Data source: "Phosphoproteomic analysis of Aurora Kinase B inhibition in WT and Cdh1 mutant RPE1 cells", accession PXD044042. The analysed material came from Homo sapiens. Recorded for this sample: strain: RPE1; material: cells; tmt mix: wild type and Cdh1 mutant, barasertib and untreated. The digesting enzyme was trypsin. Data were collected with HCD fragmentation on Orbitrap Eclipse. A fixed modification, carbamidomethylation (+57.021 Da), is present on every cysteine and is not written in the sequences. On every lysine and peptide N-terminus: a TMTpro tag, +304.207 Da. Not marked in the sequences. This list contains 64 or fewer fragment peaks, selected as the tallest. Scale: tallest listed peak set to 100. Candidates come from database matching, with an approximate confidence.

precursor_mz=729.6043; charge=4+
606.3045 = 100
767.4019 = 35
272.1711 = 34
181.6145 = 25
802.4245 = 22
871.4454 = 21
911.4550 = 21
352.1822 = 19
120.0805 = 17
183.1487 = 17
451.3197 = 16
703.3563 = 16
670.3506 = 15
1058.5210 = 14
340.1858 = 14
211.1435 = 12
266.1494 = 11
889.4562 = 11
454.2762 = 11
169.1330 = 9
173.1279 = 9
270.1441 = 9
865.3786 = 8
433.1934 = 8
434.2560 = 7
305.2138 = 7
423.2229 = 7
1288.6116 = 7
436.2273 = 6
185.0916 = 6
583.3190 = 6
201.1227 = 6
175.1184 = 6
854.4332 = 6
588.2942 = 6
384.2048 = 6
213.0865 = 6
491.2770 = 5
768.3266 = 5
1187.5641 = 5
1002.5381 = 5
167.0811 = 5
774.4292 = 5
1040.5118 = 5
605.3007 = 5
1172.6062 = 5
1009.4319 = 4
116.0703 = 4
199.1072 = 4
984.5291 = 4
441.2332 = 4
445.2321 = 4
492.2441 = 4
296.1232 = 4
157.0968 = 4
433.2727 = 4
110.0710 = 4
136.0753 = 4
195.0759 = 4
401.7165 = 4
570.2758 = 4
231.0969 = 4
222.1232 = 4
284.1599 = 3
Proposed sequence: EGDPVSLSTPLETEFGSPSELS[Phospho]PR
Assignment confidence: firm
Mods: phosphorylation on S22 | Chemical formula: C117[13C]7H197N28[15N]2O48P | Theoretical neutral mass: 2914.3810 Da | Matched intensity: 79% | Source protein: Telomerase Cajal body protein 1 (WRAP53, Q9BUR4) | Taxon: Homo sapiens | Measured neutral mass: 2914.388 Da | Order not shown by the fragments: S8-F15, G16-S17, S19-S22
Fragment assignments:
606.3045 = 100 <b3>
767.4019 = 35 <y7-H3PO4>
272.1711 = 34 <y2>
181.6145 = 25 <?>
802.4245 = 22 <b5>
871.4454 = 21 <b6-H2O>
911.4550 = 21 <y9-H3PO4>
352.1822 = 19 <?>
120.0805 = 17 <immonium F>
183.1487 = 17 <int(PL-CO)>
451.3197 = 16 <?>
703.3563 = 16 <b4>
670.3506 = 15 <y6-H3PO4>
1058.5210 = 14 <y10-H3PO4>
340.1858 = 14 <int(PLE)>
211.1435 = 12 <int(PL)>
266.1494 = 11 <int(PVS-H2O)>
889.4562 = 11 <b6>
454.2762 = 11 <y4-H3PO4>
169.1330 = 9 <?>
173.1279 = 9 <int(SL-CO)>
270.1441 = 9 <?>
865.3786 = 8 <y7>
433.1934 = 8 <y7++>
434.2560 = 7 <b1>
305.2138 = 7 <cleaved tag>
423.2229 = 7 <?>
1288.6116 = 7 <y12-H3PO4>
436.2273 = 6 <?>
185.0916 = 6 <int(SP)>
583.3190 = 6 <y5-H3PO4>
201.1227 = 6 <int(SL)>
175.1184 = 6 <y1>
854.4332 = 6 <y8-H3PO4>
588.2942 = 6 <b3-H2O>
384.2048 = 6 <y7-H3PO4++>
213.0865 = 6 <int(DP)>
491.2770 = 5 <b2>
768.3266 = 5 <y6>
1187.5641 = 5 <y11-H3PO4>
1002.5381 = 5 <b7>
167.0811 = 5 <int(SP-H2O)>
774.4292 = 5 <a5>
1040.5118 = 5 <?>
605.3007 = 5 <?>
1172.6062 = 5 <b9-H2O>
1009.4319 = 4 <y9>
116.0703 = 4 <?>
199.1072 = 4 <int(TP)>
984.5291 = 4 <b7-H2O>
441.2332 = 4 <int(TPLE)>
445.2321 = 4 <?>
492.2441 = 4 <?>
296.1232 = 4 <?>
157.0968 = 4 <int(SP-CO)>
433.2727 = 4 <?>
110.0710 = 4 <?>
136.0753 = 4 <?>
195.0759 = 4 <?>
401.7165 = 4 <?>
570.2758 = 4 <int(PLETE)>
231.0969 = 4 <int(ET)>
222.1232 = 4 <?>
284.1599 = 3 <int(PVS)>